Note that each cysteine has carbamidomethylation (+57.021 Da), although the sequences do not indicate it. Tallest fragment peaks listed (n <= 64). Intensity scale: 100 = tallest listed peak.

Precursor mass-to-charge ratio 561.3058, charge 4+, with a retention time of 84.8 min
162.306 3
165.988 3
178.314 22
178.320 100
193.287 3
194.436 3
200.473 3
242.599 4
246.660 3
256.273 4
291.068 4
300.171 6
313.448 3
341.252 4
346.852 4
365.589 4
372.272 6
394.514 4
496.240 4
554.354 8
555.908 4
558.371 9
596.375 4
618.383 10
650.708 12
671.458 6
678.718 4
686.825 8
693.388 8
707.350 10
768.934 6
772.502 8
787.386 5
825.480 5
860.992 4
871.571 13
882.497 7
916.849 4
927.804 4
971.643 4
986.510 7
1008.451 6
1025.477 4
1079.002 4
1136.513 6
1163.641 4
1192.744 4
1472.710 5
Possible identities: {"RVVSVLTVVHQDWLNGKEY": "confident"}
PTMs: none
Elemental formula: C102H160N28O29
Calculated monoisotopic mass: 2241.1906 Da
Error: +1.6 ppm
Cleavages seen: 11 of 18
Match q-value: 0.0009
Protein match: Immunoglobulin heavy constant gamma 2 (IGHG2, P01859)
Peak identities:
372.272	c3
496.240	y4
554.354	c10^2
558.371	c5
618.383	c11^2
671.458	c6
686.825	z11^2
693.388	c18^3
707.350	z6
768.934	c13^2
772.502	c7
825.480	c14^2
871.571	c8
882.497	c15^2
1008.451	z8
1136.513	z9
1472.710	z12+H

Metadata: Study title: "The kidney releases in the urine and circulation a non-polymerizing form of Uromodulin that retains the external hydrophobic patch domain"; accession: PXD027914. This sample is of Homo sapiens origin. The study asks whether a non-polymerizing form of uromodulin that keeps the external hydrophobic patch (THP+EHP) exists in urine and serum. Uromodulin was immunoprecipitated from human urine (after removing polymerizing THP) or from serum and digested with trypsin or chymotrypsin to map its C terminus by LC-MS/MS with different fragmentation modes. The sample: method: Orbitrap Fusion Lumos, chymotrypsin digest, EThcD. The protease used was chymotrypsin. The fragments were produced by EThcD.